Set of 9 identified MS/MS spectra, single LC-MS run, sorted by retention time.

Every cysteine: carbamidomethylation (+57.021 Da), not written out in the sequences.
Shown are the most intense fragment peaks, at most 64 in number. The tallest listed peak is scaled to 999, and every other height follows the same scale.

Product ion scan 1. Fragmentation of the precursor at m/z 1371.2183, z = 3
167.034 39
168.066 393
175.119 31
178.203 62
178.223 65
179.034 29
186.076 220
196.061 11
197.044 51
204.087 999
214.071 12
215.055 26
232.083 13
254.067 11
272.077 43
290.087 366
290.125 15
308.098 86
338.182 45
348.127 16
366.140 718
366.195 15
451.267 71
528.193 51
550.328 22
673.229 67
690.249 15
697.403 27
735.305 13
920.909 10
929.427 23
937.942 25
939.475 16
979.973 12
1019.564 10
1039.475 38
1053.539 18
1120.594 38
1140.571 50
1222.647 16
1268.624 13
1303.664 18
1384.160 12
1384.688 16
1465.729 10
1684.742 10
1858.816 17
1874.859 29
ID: YNSQN[Glycan:HexNAc4Hex5NeuGc2]QSNNQFVLYR [90%]
Calculated mass: 4110.6330 Da
Species: Macaca mulatta
Order not shown by the fragments: Y1-N5, N8-Q10
Explained peaks: 168.07 (HexNAc-2H2O); 175.12 (y1); 186.08 (HexNAc-H2O); 204.09 (HexNAc); 290.09 (NeuGc-H2O); 308.10 (NeuGc); 338.18 (y2); 366.14 (HexHexNAc); 451.27 (y3); 528.19 (Hex2HexNAc); 550.33 (y4); 697.40 (y5); 735.31 (b6); 937.94 (Y0 2+); 1039.48 (Y1 2+); 1053.54 (y8); 1140.57 (y9); 1268.62 (y10); 1874.86 (Y0)

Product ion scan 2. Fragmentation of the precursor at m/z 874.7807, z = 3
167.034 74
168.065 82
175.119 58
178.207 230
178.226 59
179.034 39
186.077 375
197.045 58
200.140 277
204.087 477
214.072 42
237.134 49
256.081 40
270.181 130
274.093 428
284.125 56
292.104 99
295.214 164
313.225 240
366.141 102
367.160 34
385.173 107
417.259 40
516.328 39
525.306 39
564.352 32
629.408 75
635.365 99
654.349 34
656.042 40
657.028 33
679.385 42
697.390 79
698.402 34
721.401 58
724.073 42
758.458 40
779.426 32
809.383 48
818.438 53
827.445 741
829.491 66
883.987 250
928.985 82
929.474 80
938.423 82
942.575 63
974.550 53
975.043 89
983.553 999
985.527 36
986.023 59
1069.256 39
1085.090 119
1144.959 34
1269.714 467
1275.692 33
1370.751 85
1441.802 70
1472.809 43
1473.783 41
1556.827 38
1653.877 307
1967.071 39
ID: AKLPDATPTELAELVNKR + O-linked sugar of composition HexNAc1Hex1NeuAc1 (+656.228 Da) (site open) [90%]
Explained peaks: 168.07 (HexNAc-2H2O); 175.12 (y1); 186.08 (HexNAc-H2O); 200.14 (b2); 204.09 (HexNAc); 274.09 (NeuAc-H2O); 284.13 (int PDA); 292.10 (NeuAc); 295.21 (b3-H2O); 313.23 (b3); 366.14 (HexHexNAc); 385.17 (int PDAT); 417.26 (y3); 516.33 (y4); 525.31 (b5); 629.41 (y5); 635.37 (y11 2+); 656.04 (Y0 3+); 679.39 (b7-H2O); 697.39 (b7); 721.40 (y13 2+); 758.46 (y6); 818.44 (y15-H2O 2+); 827.45 (y15 2+); 829.49 (y7); 883.99 (y16 2+); 942.58 (y8); 983.55 (Y0 2+); 1085.09 (Y1 2+); 1269.71 (y11); 1370.75 (y12); 1441.80 (y13); 1556.83 (y14); 1653.88 (y15)

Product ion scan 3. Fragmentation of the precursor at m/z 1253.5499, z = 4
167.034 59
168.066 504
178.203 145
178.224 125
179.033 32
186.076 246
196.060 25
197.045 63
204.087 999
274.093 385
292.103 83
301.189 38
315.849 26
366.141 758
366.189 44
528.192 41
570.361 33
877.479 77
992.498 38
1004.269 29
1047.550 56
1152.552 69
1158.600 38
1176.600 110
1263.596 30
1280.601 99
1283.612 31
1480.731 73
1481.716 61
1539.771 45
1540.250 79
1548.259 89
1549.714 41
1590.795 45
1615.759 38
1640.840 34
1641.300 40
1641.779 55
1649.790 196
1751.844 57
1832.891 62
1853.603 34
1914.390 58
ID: LSVDKNQYVEPEN[Glycan:HexNAc4Hex5NeuAc1]VTVQCDSGYGIVGPK selected as M+2 [90%]
Calculated mass: 5008.1688 Da
Order not shown by the fragments: L1-V9, P11-V14, T15-V16, S20-Y22, G23-V25, G26-K28
Explained peaks: 168.07 (HexNAc-2H2O); 186.08 (HexNAc-H2O); 204.09 (HexNAc); 274.09 (NeuAc-H2O); 292.10 (NeuAc); 301.19 (y3); 366.14 (HexHexNAc); 528.19 (Hex2HexNAc); 570.36 (y6); 877.48 (y9); 992.50 (y10); 1047.55 (b9); 1152.55 (y11); 1158.60 (b10-H2O); 1176.60 (b10); 1263.60 (b22 2+); 1280.60 (y12); 1480.73 (y14); 1548.26 (Y0 2+); 1649.79 (Y1 2+)

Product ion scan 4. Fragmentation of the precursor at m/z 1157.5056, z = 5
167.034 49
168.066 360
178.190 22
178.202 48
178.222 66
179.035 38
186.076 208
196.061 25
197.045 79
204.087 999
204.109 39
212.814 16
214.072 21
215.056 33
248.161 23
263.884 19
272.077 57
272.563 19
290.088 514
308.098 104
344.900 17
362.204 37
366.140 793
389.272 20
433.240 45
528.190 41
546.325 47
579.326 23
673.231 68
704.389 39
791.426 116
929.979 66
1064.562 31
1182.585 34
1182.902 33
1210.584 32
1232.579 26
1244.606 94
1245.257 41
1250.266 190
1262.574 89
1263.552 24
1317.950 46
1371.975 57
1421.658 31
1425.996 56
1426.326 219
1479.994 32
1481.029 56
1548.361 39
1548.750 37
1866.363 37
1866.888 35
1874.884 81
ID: VIATGHSHESQDLRVIDFN[Glycan:HexNAc4Hex5NeuGc2]CTTSSVSSALANTK selected as M+1 [90%]
Calculated mass: 5781.4839 Da
Species: Macaca mulatta
Order not shown by the fragments: V1-H6, S7-D12, L13-D17, F18-T22, S23-V25, S27-A28, T32-K33
Explained peaks: 168.07 (HexNAc-2H2O); 186.08 (HexNAc-H2O); 204.09 (HexNAc); 248.16 (y2); 290.09 (NeuGc-H2O); 308.10 (NeuGc); 362.20 (y3); 366.14 (HexHexNAc); 433.24 (y4); 528.19 (Hex2HexNAc); 546.33 (y5); 579.33 (b6); 704.39 (y7); 791.43 (y8); 929.98 (b17 2+); 1064.56 (y11); 1182.59 (Y0 3+); 1232.58 (b22-H2O 2+); 1250.27 (Y1 3+); 1262.57 (b12); 1371.98 (Y3 3+); 1426.00 (Y4 3+); 1426.33 (Y4 3+ iso1); 1548.75 (b29-NH3 2+)

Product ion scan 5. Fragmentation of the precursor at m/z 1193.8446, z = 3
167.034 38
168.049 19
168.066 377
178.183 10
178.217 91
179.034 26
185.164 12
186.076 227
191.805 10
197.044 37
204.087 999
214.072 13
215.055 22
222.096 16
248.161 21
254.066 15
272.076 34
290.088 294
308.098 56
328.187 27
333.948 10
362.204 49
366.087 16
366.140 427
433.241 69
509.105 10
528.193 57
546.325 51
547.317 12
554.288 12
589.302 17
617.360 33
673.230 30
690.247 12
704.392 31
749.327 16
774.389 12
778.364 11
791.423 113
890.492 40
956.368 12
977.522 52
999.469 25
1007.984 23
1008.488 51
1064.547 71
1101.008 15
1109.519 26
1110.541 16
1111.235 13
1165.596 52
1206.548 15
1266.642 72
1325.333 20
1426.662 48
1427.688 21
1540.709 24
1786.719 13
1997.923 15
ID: VIDFN[Glycan:HexNAc3Hex4NeuGc1]CTTSSVSSALANTK [90%]
Calculated mass: 3578.5075 Da
Species: Macaca mulatta
Order not shown by the fragments: V1-D3, T18-K19
Explained peaks: 168.07 (HexNAc-2H2O); 185.16 (a2); 186.08 (HexNAc-H2O); 204.09 (HexNAc); 248.16 (y2); 290.09 (NeuGc-H2O); 308.10 (NeuGc); 328.19 (b3); 362.20 (y3); 366.14 (HexHexNAc); 433.24 (y4); 528.19 (Hex2HexNAc); 546.33 (y5); 589.30 (b5); 617.36 (y6); 704.39 (y7); 749.33 (b6); 774.39 (y8-NH3); 791.42 (y8); 890.49 (y9); 977.52 (y10); 1007.98 (Y0 2+); 1008.49 (Y0 2+ iso1); 1064.55 (y11); 1109.52 (Y1 2+); 1165.60 (y12); 1206.55 (b11-H2O); 1266.64 (y13); 1426.66 (y14); 1540.71 (y15)

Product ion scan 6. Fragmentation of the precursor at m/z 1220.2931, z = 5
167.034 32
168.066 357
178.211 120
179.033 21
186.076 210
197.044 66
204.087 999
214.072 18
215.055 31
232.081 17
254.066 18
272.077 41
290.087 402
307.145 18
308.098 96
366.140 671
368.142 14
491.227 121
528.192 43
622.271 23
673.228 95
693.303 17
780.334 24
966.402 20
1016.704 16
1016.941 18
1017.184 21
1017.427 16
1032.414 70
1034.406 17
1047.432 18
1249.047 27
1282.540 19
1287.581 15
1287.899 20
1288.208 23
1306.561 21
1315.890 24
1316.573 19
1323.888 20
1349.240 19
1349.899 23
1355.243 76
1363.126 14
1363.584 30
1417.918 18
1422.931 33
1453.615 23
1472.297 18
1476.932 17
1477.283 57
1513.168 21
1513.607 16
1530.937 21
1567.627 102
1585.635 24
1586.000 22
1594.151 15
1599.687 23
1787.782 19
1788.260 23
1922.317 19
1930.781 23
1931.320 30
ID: DKATFGCHDGYSLDGPEEIECTKLGN[Glycan:HexNAc4Hex5NeuGc2]WSAMPSCK [90%]
Calculated mass: 6096.4209 Da
Order not shown by the fragments: D1-C7, H8-D9, G10-D14, G15-N26, W27-S28, P31-S32, C33-K34
Explained peaks: 168.07 (HexNAc-2H2O); 186.08 (HexNAc-H2O); 204.09 (HexNAc); 290.09 (NeuGc-H2O); 307.15 (y2); 308.10 (NeuGc); 366.14 (HexHexNAc); 491.23 (y4); 528.19 (Hex2HexNAc); 622.27 (y5); 693.30 (y6); 780.33 (b7); 966.40 (y8); 1016.70 (Y1 4+); 1032.41 (b9); 1287.58 (Y0 3+); 1355.24 (Y1 3+); 1422.93 (Y2 3+); 1567.63 (b14)

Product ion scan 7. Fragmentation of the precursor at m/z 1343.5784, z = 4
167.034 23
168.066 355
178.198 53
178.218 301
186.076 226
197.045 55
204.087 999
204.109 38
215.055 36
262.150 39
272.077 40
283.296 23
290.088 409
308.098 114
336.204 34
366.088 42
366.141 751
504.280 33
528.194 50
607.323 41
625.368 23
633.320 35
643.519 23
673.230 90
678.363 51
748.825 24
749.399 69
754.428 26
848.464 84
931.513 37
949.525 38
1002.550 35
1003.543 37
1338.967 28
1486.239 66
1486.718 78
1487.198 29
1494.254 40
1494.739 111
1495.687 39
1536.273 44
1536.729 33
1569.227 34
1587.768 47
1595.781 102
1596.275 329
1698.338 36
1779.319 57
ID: VVHAAEAAVTAFNAQNNGSNFQLEEISR, glycosylated (about 2384 Da of glycan, composition uncertain) [90%]
Explained peaks: 168.07 (HexNAc-2H2O); 186.08 (HexNAc-H2O); 204.09 (HexNAc); 262.15 (y2); 336.20 (b3); 366.14 (HexHexNAc); 504.28 (y4); 528.19 (Hex2HexNAc); 607.32 (b6); 633.32 (y5); 678.36 (b7); 749.40 (b8); 848.46 (b9); 931.51 (b10-H2O); 949.53 (b10); 1002.55 (b11-H2O); 1494.25 (Y0 2+); 1595.78 (Y1 2+); 1596.28 (Y1 2+ iso1)

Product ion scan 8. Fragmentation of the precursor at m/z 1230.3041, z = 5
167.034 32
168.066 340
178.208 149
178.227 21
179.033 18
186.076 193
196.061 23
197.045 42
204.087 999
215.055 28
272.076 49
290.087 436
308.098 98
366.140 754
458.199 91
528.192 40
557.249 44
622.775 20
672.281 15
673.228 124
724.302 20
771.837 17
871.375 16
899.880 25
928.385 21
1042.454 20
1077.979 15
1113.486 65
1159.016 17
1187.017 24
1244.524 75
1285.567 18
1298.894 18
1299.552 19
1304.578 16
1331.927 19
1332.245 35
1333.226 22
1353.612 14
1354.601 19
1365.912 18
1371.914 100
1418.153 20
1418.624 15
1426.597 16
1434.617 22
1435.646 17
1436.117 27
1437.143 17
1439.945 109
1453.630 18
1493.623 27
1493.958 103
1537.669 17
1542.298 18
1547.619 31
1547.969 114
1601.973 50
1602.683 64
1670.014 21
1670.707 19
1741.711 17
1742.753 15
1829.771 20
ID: REGDHEFLEMPEAQEGVEAAFPVHQAGN[Glycan:HexNAc4Hex5NeuGc2]YSCSYR [90%]
Calculated mass: 6146.4734 Da
Order not shown by the fragments: R1-D4, H5-E6, L8-E9, E12-E15, V17-E18, A20-F21, P22-H24, Q25-Y29, S30-R34
Explained peaks: 168.07 (HexNAc-2H2O); 186.08 (HexNAc-H2O); 204.09 (HexNAc); 290.09 (NeuGc-H2O); 308.10 (NeuGc); 366.14 (HexHexNAc); 458.20 (b4); 528.19 (Hex2HexNAc); 557.25 (b9 2+); 622.78 (b10 2+); 672.28 (y5); 724.30 (b6); 871.38 (b7); 899.88 (b15 2+); 928.39 (b16 2+); 1042.45 (b18 2+); 1077.98 (b19 2+); 1113.49 (b9); 1187.02 (b21 2+); 1244.52 (b10); 1285.57 (y23 2+); 1353.61 (b24 2+); 1371.91 (Y1 3+); 1453.63 (b12-NH3); 1493.62 (Y3 3+); 1493.96 (Y3 3+ iso1)

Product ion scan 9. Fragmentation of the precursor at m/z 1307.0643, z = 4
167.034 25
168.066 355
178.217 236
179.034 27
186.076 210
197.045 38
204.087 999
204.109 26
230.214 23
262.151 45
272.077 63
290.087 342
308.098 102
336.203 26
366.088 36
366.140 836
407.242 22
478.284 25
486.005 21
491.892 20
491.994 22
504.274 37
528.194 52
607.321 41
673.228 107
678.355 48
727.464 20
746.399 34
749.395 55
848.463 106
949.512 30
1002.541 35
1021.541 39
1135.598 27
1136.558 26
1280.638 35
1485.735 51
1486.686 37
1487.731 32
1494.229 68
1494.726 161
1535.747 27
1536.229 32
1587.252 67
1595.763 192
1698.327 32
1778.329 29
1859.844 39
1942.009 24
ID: VVHAAEAAVTAFNAQNN[Glycan:HexNAc4Hex5NeuGc2]GSNFQLEEISR selected as M+1 [90%]
Calculated mass: 5223.2156 Da
Order not shown by the fragments: V1-H3, A11-N20, F21-Q22, L23-E24, E25-I26, S27-R28
Explained peaks: 168.07 (HexNAc-2H2O); 186.08 (HexNAc-H2O); 204.09 (HexNAc); 262.15 (y2); 290.09 (NeuGc-H2O); 308.10 (NeuGc); 336.20 (b3); 366.14 (HexHexNAc); 407.24 (b4); 478.28 (b5); 504.27 (y4); 528.19 (Hex2HexNAc); 607.32 (b6); 678.36 (b7); 746.40 (y6); 749.40 (b8); 848.46 (b9); 949.51 (b10); 1002.54 (b11-H2O); 1021.54 (y8); 1494.23 (Y0 2+); 1494.73 (Y0 2+ iso1); 1595.76 (Y1 2+); 1778.33 (Y3 2+)

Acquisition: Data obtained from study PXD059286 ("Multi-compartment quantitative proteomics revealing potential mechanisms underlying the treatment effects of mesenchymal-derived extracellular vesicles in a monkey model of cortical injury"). Sample species: Macaca mulatta. Experimental condition: material: depleted plasma; health: cortical injury of primary motor cortex; time: 14 days after injury (before second infusion). Cleaved with trypsin. Tandem mass spectra were obtained on Orbitrap Fusion Lumos by means of HCD fragmentation.